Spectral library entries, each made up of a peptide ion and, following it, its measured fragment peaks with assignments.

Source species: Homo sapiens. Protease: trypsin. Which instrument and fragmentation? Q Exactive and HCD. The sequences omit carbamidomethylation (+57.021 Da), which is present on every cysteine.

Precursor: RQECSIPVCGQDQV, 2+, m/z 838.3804
moz 126.055 | I 10; moz 129.103 | I 7; moz 133.043 | I 11 | ion imm C(cam); moz 138.055 | I 27; moz 168.065 | I 10; moz 169.133 | I 7; moz 175.119 | I 8; moz 186.090 | I 6; moz 197.128 | I 7; moz 204.086 | I 13
moz 218.059 | I 8; moz 228.134 | I 17 | ion y2-H2O; moz 229.118 | I 13 | ion y2-NH3; moz 235.086 | I 7; moz 244.092 | I 17; moz 284.124 | I 6; moz 346.117 | I 21 | ion internal-CGQ; moz 357.159 | I 17 | ion internal-PVC; moz 361.178 | I 7 | ion y3; moz 431.206 | I 7
moz 461.143 | I 21 | ion internal-CGQD; moz 486.292 | I 15; moz 542.237 | I 10 | ion internal-PVCGQ; moz 589.205 | I 7; moz 633.281 | I 12 | ion a5; moz 643.260 | I 7 | ion b5-H2O; moz 654.385 | I 13; moz 657.269 | I 15 | ion internal-PVCGQD; moz 661.275 | I 36 | ion b5; moz 722.434 | I 7
moz 729.338 | I 8; moz 746.364 | I 100 | ion a6; moz 774.357 | I 69 | ion b6; moz 902.407 | I 15 | ion y8; moz 942.483 | I 34 | ion a8; moz 970.480 | I 22 | ion b8; moz 1102.515 | I 8 | ion y10; moz 1130.517 | I 8 | ion b9; moz 1287.597 | I 6; moz 1430.612 | I 7 | ion b12
Confidence: 0.99

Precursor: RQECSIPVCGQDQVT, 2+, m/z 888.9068
moz 126.055 | I 39; moz 129.102 | I 11; moz 133.043 | I 8 | ion imm C(cam); moz 138.055 | I 46; moz 144.065 | I 7; moz 147.113 | I 10; moz 168.065 | I 15; moz 169.133 | I 9; moz 186.073 | I 8; moz 197.128 | I 7
moz 204.086 | I 32; moz 244.093 | I 21; moz 249.098 | I 7; moz 258.144 | I 14; moz 276.155 | I 8; moz 346.117 | I 18 | ion internal-CGQ; moz 357.158 | I 16 | ion internal-PVC; moz 414.216 | I 7; moz 461.144 | I 21 | ion internal-CGQD; moz 542.239 | I 14 | ion internal-PVCGQ
moz 589.204 | I 11; moz 633.280 | I 11 | ion a5; moz 643.259 | I 8 | ion b5-H2O; moz 657.269 | I 26 | ion internal-PVCGQD; moz 661.275 | I 37 | ion b5; moz 674.294 | I 13; moz 746.363 | I 100 | ion a6; moz 774.358 | I 98 | ion b6; moz 785.326 | I 16; moz 884.394 | I 8
moz 942.482 | I 29 | ion a8; moz 970.477 | I 30 | ion b8; moz 1003.450 | I 7 | ion y9; moz 1102.510 | I 7 | ion a9; moz 1130.509 | I 12 | ion b9; moz 1187.527 | I 7 | ion b10; moz 1200.607 | I 7; moz 1287.590 | I 6; moz 1430.610 | I 10 | ion b12; moz 1574.817 | I 15
Confidence: 0.99

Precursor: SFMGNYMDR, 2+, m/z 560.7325
moz 84.045 | I 6; moz 84.081 | I 12; moz 86.097 | I 52; moz 87.045 | I 14; moz 87.056 | I 11 | ion imm N; moz 89.060 | I 32; moz 89.071 | I 8; moz 99.044 | I 13; moz 101.071 | I 6; moz 104.053 | I 26 | ion imm M
moz 110.072 | I 12; moz 111.044 | I 8; moz 115.087 | I 5; moz 120.081 | I 44 | ion imm F; moz 127.086 | I 4; moz 129.102 | I 14; moz 130.065 | I 5; moz 133.043 | I 8; moz 133.061 | I 14; moz 133.086 | I 30
moz 136.076 | I 18 | ion imm Y; moz 147.113 | I 8; moz 155.070 | I 12; moz 159.091 | I 11; moz 162.091 | I 7; moz 165.102 | I 5; moz 175.119 | I 31 | ion y1; moz 177.112 | I 7; moz 187.144 | I 7; moz 203.118 | I 5
moz 207.112 | I 100 | ion a2; moz 235.107 | I 18 | ion b2; moz 289.096 | I 5; moz 390.214 | I 5; moz 421.188 | I 5 | ion y3; moz 584.251 | I 5 | ion y4; moz 644.357 | I 9; moz 743.293 | I 9; moz 755.316 | I 27 | ion y6; moz 886.356 | I 19 | ion y7
Confidence: 0.99

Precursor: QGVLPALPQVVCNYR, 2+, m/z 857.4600
moz 120.081 | I 8; moz 126.055 | I 9; moz 129.102 | I 13; moz 136.076 | I 9 | ion imm Y; moz 138.055 | I 29; moz 141.102 | I 9 | ion internal-PA-CO; moz 168.065 | I 8; moz 168.077 | I 14 | ion b2-H2O; moz 169.097 | I 29 | ion internal-PA; moz 171.076 | I 7
moz 175.119 | I 10 | ion y1; moz 186.088 | I 27 | ion b2; moz 204.086 | I 11; moz 223.155 | I 17; moz 226.118 | I 12 | ion internal-PQ; moz 240.134 | I 8; moz 251.150 | I 12; moz 257.161 | I 12 | ion a3; moz 267.145 | I 20 | ion b3-H2O; moz 268.128 | I 22 | ion b3-NH3
moz 282.181 | I 20 | ion internal-LPA; moz 285.155 | I 100 | ion b3; moz 325.187 | I 12 | ion internal-PQV; moz 346.223 | I 8; moz 353.217 | I 8; moz 364.234 | I 6; moz 380.229 | I 13 | ion b4-H2O; moz 381.210 | I 10 | ion b4-NH3; moz 398.241 | I 6 | ion b4; moz 424.255 | I 6 | ion internal-PQVV
moz 518.255 | I 8 | ion y8++; moz 612.257 | I 6 | ion y4; moz 711.327 | I 9 | ion y5; moz 810.393 | I 8 | ion y6; moz 1018.479 | I 7 | ion y8-NH3; moz 1035.504 | I 88 | ion y8; moz 1148.587 | I 11 | ion y9; moz 1219.624 | I 8 | ion y10; moz 1316.676 | I 88 | ion y11; moz 1429.762 | I 11 | ion y12
Confidence: 0.99